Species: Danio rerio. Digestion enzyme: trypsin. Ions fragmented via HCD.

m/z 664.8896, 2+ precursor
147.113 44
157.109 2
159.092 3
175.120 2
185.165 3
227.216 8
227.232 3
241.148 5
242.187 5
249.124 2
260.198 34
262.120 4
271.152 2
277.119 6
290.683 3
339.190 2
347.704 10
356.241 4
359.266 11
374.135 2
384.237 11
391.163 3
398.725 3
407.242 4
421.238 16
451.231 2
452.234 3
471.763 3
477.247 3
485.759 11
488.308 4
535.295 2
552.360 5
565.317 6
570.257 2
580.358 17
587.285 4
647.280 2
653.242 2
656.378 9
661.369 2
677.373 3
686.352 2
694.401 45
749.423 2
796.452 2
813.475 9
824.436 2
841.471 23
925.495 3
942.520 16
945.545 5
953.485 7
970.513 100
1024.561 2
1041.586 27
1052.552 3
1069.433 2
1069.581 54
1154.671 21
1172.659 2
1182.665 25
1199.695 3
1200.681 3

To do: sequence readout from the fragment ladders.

The precursor is at m/z 664.8896, its charge is 2+, and its neutral mass is 1327.765 Da.

y series (read from the C-terminus; start 19.018, water plus a proton):
y1 147.113: +128.095 = K
y2 260.198: +113.085 = L/I
y3 359.266: +99.068 = V
y4 488.308: +129.042 = E
y6 749.423: +261.115 = maybe F + N; order not shown
y8 945.545: +196.122 = maybe P + V; order not shown
Delta (MH+ - last y): 383.23 = unidentified residues

The b series is read from the N-terminus and starts from a proton (1.007):
b2 271.152: +270.145 = maybe N + R; order not shown
b3 384.237: +113.085 = L/I
b5 580.358: +196.121 = maybe P + V; order not shown
b6 694.401: +114.043 = N
b7 841.471: +147.070 = F
b8 970.513: +129.042 = E
b9 1069.581: +99.068 = V
b10 1182.665: +113.084 = L/I
Remaining mass between the last b ion and MH+ - H2O: 128.10 = K

Reading, N- to C-terminus: [270.145 Da]L[196.121 Da]NFEVLK (unresolved stretches are given as masses). Leu and Ile weigh the same, so both are written L.

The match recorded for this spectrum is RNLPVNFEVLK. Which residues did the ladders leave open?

Gap 270.145 -> RN (270.144)
Gap 196.121 -> PV (196.121)
The peptide's calculated mass is 1327.761 Da.

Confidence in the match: confident
Interpreted peaks: y1 at 147.113; y2-H2O at 242.187; int. FE-CO at 249.124; y2 at 260.198; int. NF at 262.120; b2 at 271.152; int. FE at 277.119; b5^2 at 290.683; b6-NH3^2 at 339.190; b6^2 at 347.704; a3 at 356.241; y3 at 359.266; b3 at 384.237; int. NFE at 391.163; b7^2 at 421.238; b8-NH3^2 at 477.247; b8^2 at 485.759; y4 at 488.308; b9^2 at 535.295; a5 at 552.360; b5 at 580.358; int. PVNFE at 587.285; parent-NH3^2 at 656.378; b6-NH3 at 677.373; int. PVNFEV at 686.352; b6 at 694.401; y6 at 749.423; a7 at 813.475; b7-NH3 at 824.436; b7 at 841.471; a8 at 942.520; y8 at 945.545; b8-NH3 at 953.485; b8 at 970.513; a9 at 1041.586; b9-NH3 at 1052.552; b9 at 1069.581; a10 at 1154.671; b10 at 1182.665